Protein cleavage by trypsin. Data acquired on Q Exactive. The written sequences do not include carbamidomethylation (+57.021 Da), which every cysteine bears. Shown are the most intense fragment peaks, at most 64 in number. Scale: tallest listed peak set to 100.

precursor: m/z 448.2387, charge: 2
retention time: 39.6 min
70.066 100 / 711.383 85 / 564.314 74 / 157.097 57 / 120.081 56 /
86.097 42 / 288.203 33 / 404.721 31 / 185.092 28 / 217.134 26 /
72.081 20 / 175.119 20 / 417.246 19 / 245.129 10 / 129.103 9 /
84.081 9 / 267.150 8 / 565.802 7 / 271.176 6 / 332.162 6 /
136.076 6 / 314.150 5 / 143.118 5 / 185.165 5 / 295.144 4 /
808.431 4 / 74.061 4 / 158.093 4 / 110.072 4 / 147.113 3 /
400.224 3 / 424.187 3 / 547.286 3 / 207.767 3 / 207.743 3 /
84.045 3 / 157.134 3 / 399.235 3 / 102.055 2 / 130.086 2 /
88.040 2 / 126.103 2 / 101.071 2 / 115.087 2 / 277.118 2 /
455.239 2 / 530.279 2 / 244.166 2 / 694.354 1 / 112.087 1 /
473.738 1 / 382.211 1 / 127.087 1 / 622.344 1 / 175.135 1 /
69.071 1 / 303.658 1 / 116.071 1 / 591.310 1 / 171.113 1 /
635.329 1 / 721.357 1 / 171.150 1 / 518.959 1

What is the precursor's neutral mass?
With 1.00728 as the proton mass, (m/z − 1.00728) × 2 = 894.463 Da.

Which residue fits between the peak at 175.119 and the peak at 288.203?
For a gap of 113.084, the match is leucine or isoleucine (L/I), with residue mass 113.084.

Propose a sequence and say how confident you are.
SPFFELR
Confidence: almost certain, 99%

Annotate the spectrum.
immonium P: 70.07
immonium E-H2O: 84.05
immonium L/I: 86.10
immonium E: 102.06
immonium R-NH3: 112.09
immonium F: 120.08
a2: 157.10
y1-NH3: 158.09
y1: 175.12
b2: 185.09
PF-CO internal: 217.13
PF internal: 245.13
FF-CO internal: 267.15
y2-NH3: 271.18
FE internal: 277.12
y2: 288.20
FF internal: 295.14
b3-H2O: 314.15
b3: 332.16
y3-H2O: 399.24
y3-NH3: 400.22
y6(2+): 404.72
y3: 417.25
FFE internal: 424.19
y4-NH3: 547.29
y4: 564.31
y5-NH3: 694.35
y5: 711.38
b6: 721.36
y6: 808.43

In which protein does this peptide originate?
Probable septum site-determining protein MinC (minC, A0AA89CHB4, Burkholderia cepacia), residues 6 to 12 (shared; other genes: 1).

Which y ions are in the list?
y1, y2, y3, y4, y5 and y6.